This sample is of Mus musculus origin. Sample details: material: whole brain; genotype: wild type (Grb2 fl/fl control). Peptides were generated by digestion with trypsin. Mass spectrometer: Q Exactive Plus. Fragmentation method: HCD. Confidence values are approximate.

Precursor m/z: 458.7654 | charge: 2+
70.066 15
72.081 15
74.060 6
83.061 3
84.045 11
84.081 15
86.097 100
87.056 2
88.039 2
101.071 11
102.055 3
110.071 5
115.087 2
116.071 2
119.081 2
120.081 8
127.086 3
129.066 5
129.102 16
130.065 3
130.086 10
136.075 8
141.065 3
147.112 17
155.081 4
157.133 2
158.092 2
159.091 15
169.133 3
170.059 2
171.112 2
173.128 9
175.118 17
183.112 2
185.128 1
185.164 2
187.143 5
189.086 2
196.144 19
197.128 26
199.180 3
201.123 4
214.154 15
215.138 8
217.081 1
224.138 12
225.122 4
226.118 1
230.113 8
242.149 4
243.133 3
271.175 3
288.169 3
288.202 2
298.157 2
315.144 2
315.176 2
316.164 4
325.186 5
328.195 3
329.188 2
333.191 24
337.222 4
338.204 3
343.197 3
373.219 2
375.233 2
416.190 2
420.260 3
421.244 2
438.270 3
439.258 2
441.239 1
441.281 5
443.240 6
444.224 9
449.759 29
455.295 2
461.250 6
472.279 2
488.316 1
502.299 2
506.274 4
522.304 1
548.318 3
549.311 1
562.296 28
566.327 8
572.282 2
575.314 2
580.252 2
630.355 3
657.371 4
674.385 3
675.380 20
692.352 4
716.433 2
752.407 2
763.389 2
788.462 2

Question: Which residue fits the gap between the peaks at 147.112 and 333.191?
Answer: That is a gap of 186.079, so it matches tryptophan (W) (residue mass 186.079).

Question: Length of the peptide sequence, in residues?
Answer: 7 residues.

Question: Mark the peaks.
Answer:
147.11 y1 +K
333.19 y2 +W
461.25 y3 +Q
562.30 y4 +T
675.38 y5 +L
788.46 y6 +L
242.15 b2 +QL
129.10 y1-H2O
130.09 y1-NH3
316.16 y2-NH3
443.24 y3-H2O
444.22 y3-NH3
657.37 y5-H2O
329.19 y5-H2O^2+
224.14 b2-H2O
225.12 b2-NH3
337.22 b3-H2O
338.20 b3-NH3
438.27 b4-H2O
439.26 b4-NH3
566.33 b5-H2O
752.41 b6-H2O
101.07 a1
214.15 a2
449.76 precursor-H2O^2+
187.14 int(LT-CO)
197.13 int(LT-H2O)
215.14 int(LT)
230.11 int(TQ)
315.14 int(QW)
325.19 int(LTQ-H2O)
343.20 int(LTQ)
416.19 int(TQW)
74.06 Imm-T
84.05 Imm-Q-NH3
84.08 Imm-K-NH3
86.10 Imm-L/I
159.09 Imm-W

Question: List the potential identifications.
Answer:
#1 QLLTQWK 0.99

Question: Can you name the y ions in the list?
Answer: y1, y2, y3, y4, y5 and y6.

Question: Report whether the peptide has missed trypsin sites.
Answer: No site was missed.

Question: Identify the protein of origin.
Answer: Phospholipid phosphatase-related protein type 4 (Plppr4, Q7TME0), residues 447 to 453; it is shared, with other genes numbering 1.